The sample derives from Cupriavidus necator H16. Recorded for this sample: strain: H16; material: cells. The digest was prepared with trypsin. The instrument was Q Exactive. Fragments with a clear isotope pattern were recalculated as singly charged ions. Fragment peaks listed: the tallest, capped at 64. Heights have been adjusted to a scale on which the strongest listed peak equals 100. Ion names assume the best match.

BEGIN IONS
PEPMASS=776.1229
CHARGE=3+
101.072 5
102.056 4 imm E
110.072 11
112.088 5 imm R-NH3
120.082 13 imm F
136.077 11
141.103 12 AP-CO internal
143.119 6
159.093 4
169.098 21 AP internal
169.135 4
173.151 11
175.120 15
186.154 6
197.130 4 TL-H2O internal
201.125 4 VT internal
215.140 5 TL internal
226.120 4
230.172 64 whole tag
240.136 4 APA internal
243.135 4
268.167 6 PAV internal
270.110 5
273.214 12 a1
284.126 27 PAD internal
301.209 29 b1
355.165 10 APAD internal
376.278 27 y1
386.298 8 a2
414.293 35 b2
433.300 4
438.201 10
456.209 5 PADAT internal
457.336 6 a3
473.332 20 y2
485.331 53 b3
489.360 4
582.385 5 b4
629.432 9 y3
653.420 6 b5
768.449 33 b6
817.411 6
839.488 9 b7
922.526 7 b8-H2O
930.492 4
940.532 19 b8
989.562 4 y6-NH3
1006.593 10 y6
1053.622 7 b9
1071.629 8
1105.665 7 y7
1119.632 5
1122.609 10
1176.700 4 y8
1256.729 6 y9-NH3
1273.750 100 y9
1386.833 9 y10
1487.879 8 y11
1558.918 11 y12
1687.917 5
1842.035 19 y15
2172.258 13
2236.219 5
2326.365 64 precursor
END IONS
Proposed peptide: (+229.16)-ALAPADATLPAVTFERPK(+229.16) (0.99)
Mods: a TMT 6/10/11-plex tag on the N-terminus and a TMT 6/10/11-plex tag on K18 | Precursor error: +0.3 ppm | Cleavages seen: 15 of 17 | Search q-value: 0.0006 | From protein: Arginine--tRNA ligase (argS, Q0KFB0) | Neutral mass: 2325.347 Da | Stretches of unproven order: T13-E15